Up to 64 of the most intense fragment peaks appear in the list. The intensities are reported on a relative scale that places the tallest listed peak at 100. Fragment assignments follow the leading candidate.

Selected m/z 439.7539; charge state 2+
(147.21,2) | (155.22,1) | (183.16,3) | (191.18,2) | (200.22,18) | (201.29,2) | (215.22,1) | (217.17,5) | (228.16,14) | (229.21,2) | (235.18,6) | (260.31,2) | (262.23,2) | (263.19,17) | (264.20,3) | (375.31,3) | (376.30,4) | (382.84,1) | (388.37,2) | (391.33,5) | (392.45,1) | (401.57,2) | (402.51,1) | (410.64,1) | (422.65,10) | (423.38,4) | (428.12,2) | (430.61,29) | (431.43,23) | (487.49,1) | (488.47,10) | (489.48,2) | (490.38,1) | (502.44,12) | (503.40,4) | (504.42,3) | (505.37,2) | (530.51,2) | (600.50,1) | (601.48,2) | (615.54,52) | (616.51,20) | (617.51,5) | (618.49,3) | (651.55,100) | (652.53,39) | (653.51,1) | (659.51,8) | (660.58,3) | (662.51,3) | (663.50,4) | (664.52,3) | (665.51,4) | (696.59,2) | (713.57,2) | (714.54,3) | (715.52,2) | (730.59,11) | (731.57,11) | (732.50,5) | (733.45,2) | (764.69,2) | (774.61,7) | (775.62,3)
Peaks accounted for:
ion	m/z
y(2)	262.23
y(3)	375.31
y(4)	488.47
y(5)	651.55
y(6)	764.69
b(2)	228.16
b(3)	391.33
b(4)	504.42
b(5)	617.51
b(6)	732.50
b(6)-18	714.54
a(2)	200.22
b(3) M+1	392.45
y(4) M+1	489.48
b(5) M+1	618.49
y(5) M+1	652.53
b(6) M+1	733.45
Leading candidate: NLYILDK
Confidence: 0.99
Molecular formula: C41H67N9O12
Precursor mass error: +2.6 ppm
Matched intensity: 43%
Measured neutral mass: 877.493 Da
Residues whose order the peaks leave open: none

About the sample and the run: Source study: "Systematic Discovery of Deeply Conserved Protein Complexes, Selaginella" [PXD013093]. The material is from Selaginella moellendorffii. Sample conditions: run type: fraction series; material: green tissue; extract: native protein extract, size exclusion chromatography; fraction: SEC fraction 20. Digestion was done with trypsin. The data come from Orbitrap Fusion Lumos. Fragment m/z values are accurate only to about 0.5.